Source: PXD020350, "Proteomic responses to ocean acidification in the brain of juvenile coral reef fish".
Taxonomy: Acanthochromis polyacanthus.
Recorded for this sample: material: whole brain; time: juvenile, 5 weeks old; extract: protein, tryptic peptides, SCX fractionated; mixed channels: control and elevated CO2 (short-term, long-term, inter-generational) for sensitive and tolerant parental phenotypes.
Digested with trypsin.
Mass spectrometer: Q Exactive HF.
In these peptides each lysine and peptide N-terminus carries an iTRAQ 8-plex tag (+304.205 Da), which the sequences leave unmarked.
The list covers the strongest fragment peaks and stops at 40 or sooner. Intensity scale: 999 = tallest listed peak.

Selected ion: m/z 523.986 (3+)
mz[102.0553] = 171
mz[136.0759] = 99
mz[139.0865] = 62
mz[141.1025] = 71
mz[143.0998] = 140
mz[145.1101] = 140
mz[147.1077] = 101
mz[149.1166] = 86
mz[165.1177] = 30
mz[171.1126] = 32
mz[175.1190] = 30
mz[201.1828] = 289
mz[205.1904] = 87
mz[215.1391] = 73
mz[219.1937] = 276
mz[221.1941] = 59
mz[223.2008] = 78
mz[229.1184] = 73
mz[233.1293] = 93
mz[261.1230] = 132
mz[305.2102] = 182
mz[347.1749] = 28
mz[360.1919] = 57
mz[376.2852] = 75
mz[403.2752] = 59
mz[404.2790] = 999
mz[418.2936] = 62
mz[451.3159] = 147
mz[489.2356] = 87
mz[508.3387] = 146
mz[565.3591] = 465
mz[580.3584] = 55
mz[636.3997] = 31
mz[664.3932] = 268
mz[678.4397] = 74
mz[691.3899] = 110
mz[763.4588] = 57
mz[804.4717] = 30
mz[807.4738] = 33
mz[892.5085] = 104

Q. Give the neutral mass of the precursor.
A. 1568.936 Da, which is the difference m/z − 1.00728 multiplied by 3.

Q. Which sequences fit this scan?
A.
* VPYVELGGK: confident

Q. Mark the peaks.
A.
mz,ion
451.3159,y1 +K
508.3387,y2 +G
565.3591,y3 +G
678.4397,y4 +L
807.4738,y5 +E
404.2790,b1 +V
664.3932,b3 +PY
763.4588,b4 +V
892.5085,b5 +E
376.2852,a1
636.3997,a3
171.1126,LG internal
229.1184,VE internal
233.1293,PY-CO internal
261.1230,PY internal
360.1919,PYV internal
489.2356,PYVE internal
102.0553,immonium E
136.0759,immonium Y
305.2102,tag ion

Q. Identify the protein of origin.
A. Synaptotagmin (A0A3Q1FCZ5), residues 210 to 218.

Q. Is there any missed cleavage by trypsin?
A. None.

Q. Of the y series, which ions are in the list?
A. y1, y2, y3, y4 and y5.

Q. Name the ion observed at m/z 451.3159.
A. Ion: y1. m/z: 451.3159. Corresponds to the last residue (K), charge 1+.